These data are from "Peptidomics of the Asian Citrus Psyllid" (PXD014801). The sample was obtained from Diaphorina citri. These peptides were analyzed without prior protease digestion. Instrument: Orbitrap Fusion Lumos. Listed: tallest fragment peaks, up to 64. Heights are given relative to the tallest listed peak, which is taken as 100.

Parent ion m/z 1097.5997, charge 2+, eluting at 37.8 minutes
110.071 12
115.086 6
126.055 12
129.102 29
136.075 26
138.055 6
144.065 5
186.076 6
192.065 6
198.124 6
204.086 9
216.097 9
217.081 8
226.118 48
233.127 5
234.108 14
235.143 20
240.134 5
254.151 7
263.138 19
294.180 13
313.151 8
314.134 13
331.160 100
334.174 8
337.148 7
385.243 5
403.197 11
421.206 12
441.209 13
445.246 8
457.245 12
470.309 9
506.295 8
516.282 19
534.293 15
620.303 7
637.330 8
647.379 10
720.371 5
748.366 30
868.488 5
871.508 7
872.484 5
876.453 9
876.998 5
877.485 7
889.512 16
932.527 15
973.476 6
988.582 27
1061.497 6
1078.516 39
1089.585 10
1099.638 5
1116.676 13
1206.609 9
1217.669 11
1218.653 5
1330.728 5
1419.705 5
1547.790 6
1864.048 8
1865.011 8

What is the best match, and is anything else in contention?
YVASLIKNVKPPVYYQPQS
Probability correct: 0.99

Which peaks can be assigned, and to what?
| m/z | ion |
|---|---|
| 136.075 | immonium Y |
| 198.124 | internal QP-CO |
| 216.097 | y2-H2O+ |
| 217.081 | y2-NH3+ |
| 226.118 | internal QP |
| 234.108 | y2+ |
| 235.143 | a2+ |
| 263.138 | b2+ |
| 294.180 | internal PPV |
| 313.151 | y3-H2O+ |
| 314.134 | y3-NH3+ |
| 331.160 | y3+ |
| 334.174 | b3+ |
| 385.243 | internal ASLI |
| 403.197 | b4-H2O+ |
| 421.206 | b4+ |
| 441.209 | y4-H2O+ |
| 457.245 | internal PPVY |
| 470.309 | internal KNVK |
| 506.295 | a5+ |
| 516.282 | b5-H2O+ |
| 534.293 | b5+ |
| 620.303 | internal PPVYY |
| 647.379 | b6+ |
| 748.366 | internal PPVYYQ |
| 868.488 | b15++ |
| 871.508 | b8-H2O+ |
| 872.484 | b8-NH3+ |
| 889.512 | b8+ |
| 932.527 | b16++ |
| 988.582 | b9+ |
| 1061.497 | y9-NH3+ |
| 1078.516 | y9+ |
| 1099.638 | b10-NH3+ |
| 1116.676 | b10+ |
| 1206.609 | y10+ |
| 1419.705 | y12+ |
| 1864.048 | b16+ |